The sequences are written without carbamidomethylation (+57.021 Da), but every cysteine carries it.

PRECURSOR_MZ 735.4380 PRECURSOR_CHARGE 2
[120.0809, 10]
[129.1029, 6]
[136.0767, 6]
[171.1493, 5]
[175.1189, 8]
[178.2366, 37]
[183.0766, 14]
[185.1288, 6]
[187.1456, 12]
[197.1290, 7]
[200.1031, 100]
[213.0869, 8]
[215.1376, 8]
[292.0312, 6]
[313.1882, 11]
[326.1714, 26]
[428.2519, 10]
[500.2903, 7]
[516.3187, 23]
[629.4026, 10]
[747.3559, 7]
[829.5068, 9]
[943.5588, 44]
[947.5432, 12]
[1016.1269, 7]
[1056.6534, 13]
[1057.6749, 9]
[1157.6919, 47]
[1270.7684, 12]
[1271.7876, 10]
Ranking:
  AQITLNTVLAQLGK (99%)
PTMs: none
Chemical formula: C65H116N18O20
Theoretical neutral mass: 1468.8613 Da
Intensity explained: 68%
Neutral mass: 1468.861 Da
Peak annotations:
[120.0809, 10] = ?
[129.1029, 6] = y1-H2O
[136.0767, 6] = ?
[171.1493, 5] = ?
[175.1189, 8] = ?
[178.2366, 37] = ?
[183.0766, 14] = b2-NH3
[185.1288, 6] = int(LA)
[187.1456, 12] = int(IT-CO)
[197.1290, 7] = int(IT-H2O)
[200.1031, 100] = b2
[213.0869, 8] = ?
[215.1376, 8] = int(IT)
[292.0312, 6] = ?
[313.1882, 11] = b3
[326.1714, 26] = ?
[428.2519, 10] = y4-NH3
[500.2903, 7] = ?
[516.3187, 23] = y5
[629.4026, 10] = y6
[747.3559, 7] = ?
[829.5068, 9] = y8
[943.5588, 44] = y9
[947.5432, 12] = ?
[1016.1269, 7] = ?
[1056.6534, 13] = y10
[1057.6749, 9] = ?
[1157.6919, 47] = y11
[1270.7684, 12] = y12
[1271.7876, 10] = ?

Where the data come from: Species in the dataset: Spodoptera frugiperda and Trichoplusia ni. Recorded for this sample: strain: High Five; material: cells; extract: tryptic peptides, high pH reversed-phase prefractionated; method: MaxQuant Andromeda peak list, HCD FTMS. Protein digestion was performed with trypsin. The peak lists were processed by MaxQuant, which moves fragments of known charge to their 1+ m/z.